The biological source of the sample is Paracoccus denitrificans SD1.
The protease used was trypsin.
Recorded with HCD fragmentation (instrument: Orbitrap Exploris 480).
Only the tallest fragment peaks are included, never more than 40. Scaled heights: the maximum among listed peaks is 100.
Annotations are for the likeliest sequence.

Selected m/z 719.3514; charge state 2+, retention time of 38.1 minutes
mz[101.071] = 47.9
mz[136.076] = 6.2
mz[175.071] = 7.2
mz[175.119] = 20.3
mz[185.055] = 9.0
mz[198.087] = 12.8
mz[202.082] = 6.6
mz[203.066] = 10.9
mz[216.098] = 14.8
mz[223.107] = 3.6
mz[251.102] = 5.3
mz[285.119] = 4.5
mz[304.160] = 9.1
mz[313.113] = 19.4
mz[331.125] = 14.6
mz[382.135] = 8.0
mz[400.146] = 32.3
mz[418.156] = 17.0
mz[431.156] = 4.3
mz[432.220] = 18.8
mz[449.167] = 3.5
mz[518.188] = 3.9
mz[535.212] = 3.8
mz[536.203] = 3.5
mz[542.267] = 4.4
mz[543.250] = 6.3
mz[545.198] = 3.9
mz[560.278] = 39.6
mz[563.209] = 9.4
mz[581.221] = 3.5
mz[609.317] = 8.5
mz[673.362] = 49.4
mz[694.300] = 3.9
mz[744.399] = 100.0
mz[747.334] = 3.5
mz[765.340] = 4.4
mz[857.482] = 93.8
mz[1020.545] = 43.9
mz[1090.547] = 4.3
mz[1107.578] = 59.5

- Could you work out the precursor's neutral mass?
  The neutral mass is 1436.688 Da, from (m/z − 1.00728) × 2.

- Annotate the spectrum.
  175.119 = y1, 304.160 = y2, 432.220 = y3, 560.278 = y4, 673.362 = y5, 744.399 = y6, 857.482 = y7, 1020.545 = y8, 1107.578 = y9, 203.066 = b2, 331.125 = b3, 418.156 = b4, 581.221 = b5, 694.300 = b6, 765.340 = b7, 542.267 = y4-H2O, 543.250 = y4-NH3, 1090.547 = y9-NH3, 609.317 = y10-H2O++, 185.055 = b2-H2O, 313.113 = b3-H2O, 400.146 = b4-H2O, 563.209 = b5-H2O, 747.334 = b7-H2O, 175.071 = a2, 198.087 = int. SQ-H2O, 216.098 = int. SQ, 223.107 = int. SY-CO, 251.102 = int. SY, 101.071 = Imm-Q, 136.076 = Imm-Y

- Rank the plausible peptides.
  DSQSYLALQQER
Est. probability: 99%

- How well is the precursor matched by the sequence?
  The m/z should be 719.3521 in theory, so the error is -0.9 ppm.

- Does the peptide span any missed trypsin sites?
  None present.